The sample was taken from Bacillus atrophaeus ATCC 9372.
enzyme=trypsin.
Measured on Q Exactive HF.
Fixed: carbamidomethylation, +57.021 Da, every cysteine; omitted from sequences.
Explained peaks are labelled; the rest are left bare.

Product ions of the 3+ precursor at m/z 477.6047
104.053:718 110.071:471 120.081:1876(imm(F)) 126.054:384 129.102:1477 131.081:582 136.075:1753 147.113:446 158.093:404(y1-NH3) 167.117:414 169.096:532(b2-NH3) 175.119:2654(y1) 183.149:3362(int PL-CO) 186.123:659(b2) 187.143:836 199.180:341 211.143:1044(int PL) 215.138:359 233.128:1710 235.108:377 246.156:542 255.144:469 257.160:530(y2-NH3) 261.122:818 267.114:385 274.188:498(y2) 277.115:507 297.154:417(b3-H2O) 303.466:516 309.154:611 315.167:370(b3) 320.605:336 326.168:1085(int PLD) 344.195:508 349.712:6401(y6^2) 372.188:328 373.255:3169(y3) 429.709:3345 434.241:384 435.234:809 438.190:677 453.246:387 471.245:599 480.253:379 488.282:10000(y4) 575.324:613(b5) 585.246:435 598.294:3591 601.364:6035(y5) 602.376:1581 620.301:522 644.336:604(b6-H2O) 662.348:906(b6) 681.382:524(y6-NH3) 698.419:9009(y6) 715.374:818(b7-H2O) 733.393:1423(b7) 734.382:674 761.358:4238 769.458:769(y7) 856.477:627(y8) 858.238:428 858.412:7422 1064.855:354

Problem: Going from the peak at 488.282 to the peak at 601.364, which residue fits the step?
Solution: The interval measures 113.082 and matches leucine or isoleucine (L/I), residue mass 113.084.

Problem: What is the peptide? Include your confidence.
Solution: GKEFLSAPLDVVR
How sure: almost certain

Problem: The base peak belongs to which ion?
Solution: The ion observed at m/z 488.282 is y4. It represents the last 4 residues (DVVR), charge 1+.

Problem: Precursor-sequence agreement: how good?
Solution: With a calculated m/z of 477.6049, the error comes to -0.4 ppm.

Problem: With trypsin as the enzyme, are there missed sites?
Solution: 1 found, after K2.

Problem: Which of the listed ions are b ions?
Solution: b2, b3, b5, b6 and b7.